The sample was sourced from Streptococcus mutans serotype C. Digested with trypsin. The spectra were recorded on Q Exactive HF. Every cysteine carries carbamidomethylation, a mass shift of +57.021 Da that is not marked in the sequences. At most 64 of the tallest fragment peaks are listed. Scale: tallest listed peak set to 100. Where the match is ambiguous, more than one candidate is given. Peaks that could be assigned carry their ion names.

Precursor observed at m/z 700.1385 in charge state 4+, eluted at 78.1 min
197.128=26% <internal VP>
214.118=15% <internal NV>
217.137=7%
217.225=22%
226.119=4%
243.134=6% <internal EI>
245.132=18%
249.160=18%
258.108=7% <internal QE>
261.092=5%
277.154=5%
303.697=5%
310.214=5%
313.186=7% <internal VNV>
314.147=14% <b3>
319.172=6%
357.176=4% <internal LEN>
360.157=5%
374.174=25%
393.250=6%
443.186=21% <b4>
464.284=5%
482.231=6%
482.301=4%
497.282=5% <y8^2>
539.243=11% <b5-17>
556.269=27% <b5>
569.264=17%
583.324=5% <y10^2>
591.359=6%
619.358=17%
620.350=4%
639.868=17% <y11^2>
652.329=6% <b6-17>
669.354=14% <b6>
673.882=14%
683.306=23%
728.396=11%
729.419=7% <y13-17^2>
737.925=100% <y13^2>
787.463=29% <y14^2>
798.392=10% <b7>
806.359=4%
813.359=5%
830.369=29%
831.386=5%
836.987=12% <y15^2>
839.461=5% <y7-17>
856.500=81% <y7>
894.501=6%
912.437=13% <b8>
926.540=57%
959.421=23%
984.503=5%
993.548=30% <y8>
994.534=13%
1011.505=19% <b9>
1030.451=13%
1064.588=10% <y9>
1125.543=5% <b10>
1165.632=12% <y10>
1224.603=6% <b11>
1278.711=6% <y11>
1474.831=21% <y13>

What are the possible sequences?
NAQEILENVNVVPVLTAHPTQVQRK (almost certain)

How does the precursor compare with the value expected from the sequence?
Theoretical m/z 700.1384; mass error +0.1 ppm.